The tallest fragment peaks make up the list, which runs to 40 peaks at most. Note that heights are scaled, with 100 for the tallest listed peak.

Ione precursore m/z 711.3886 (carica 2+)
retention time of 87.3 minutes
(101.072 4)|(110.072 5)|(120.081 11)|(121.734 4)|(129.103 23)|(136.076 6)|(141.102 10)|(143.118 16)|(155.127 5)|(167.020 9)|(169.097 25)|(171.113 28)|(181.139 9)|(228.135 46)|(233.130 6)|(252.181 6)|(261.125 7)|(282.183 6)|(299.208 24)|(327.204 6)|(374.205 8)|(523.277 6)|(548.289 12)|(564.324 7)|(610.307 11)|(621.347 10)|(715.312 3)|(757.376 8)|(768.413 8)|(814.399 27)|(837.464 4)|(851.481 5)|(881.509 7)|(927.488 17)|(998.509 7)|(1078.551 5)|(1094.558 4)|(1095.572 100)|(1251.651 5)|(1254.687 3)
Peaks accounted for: 181.139 (y1), 523.277 (y4), 610.307 (y5), 757.376 (y6), 814.399 (y7), 927.488 (y8), 1095.572 (y10), 548.289 (y10^2), 1251.651 (y12), 171.113 (b2), 228.135 (b3), 327.204 (b4), 1078.551 (y10-17), 143.118 (a2), 299.208 (a4), 141.102 (internal-PA-28), 169.097 (internal-PA), 282.183 (internal-PAL), 120.081 (immonium F)
Call: AVGVPALGFSPMNR[Label:13C(6)]
Assignment confidence: confident, 99%
Mods: a heavy SILAC label on R14
Chemical formula: C57[13C]6H102N18O17S
Calculated mass: 1420.7592 Da
Bonds covered: 9 of 13
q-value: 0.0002
Neutral mass: 1420.763 Da

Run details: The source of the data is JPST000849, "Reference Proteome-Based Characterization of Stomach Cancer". The sample analysed here came from Homo sapiens. Recorded for this sample: strain: SNU-1; material: cells; health: stomach cancer; fraction: fraction 7. Proteins were cut into peptides with trypsin. Fragmentation: HCD; instrument: Q Exactive.